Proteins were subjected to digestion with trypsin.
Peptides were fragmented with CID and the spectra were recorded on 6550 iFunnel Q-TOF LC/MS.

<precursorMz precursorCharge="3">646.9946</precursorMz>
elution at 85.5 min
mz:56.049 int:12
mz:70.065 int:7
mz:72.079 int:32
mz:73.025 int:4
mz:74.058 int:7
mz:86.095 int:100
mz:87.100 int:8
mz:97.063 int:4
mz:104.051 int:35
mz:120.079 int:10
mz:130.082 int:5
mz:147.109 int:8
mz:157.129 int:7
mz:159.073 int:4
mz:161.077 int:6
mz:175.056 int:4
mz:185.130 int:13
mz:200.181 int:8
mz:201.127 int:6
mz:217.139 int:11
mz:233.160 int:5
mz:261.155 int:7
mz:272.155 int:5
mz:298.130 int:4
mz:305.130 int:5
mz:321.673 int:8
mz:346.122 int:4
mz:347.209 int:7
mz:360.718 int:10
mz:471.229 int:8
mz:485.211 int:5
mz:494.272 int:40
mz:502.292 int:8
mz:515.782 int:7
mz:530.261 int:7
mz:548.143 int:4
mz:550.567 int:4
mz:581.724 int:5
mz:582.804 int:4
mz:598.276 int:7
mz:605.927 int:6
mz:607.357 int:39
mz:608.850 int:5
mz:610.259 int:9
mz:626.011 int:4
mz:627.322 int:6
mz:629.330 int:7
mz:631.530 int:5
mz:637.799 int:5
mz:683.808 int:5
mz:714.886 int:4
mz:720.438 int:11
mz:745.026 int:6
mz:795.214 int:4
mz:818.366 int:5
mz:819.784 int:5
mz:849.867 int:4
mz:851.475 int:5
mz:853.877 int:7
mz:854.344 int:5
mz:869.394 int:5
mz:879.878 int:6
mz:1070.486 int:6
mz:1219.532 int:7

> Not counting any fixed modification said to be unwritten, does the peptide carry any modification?
Negative.

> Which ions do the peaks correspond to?
72.079 -> imm(V), 86.095 -> imm(L/I), 87.100 -> imm(L/I) isotope, 104.051 -> imm(M), 120.079 -> imm(F), 185.130 -> b2, 346.122 -> int(DET), 347.209 -> y3, 360.718 -> y6 2+, 494.272 -> y4, 530.261 -> b5, 607.357 -> y5, 627.322 -> y11 2+, 629.330 -> b6, 720.438 -> y6, 851.475 -> y7, 1070.486 -> b11-H2O, 1219.532 -> b12

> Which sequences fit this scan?
1. IAECLVGDETGMIIFTAR - 99%

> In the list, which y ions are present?
y3, y4, y5, y6, y7 and y11.

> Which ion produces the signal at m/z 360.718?
m/z 360.718 corresponds to y6 2+, i.e. the last 6 residues (IIFTAR), charge 2+.

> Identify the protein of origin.
Single-stranded DNA binding protein Ssb-like OB fold domain-containing protein (L484_027775, W9RCR1, Morus notabilis), residues 54 to 71.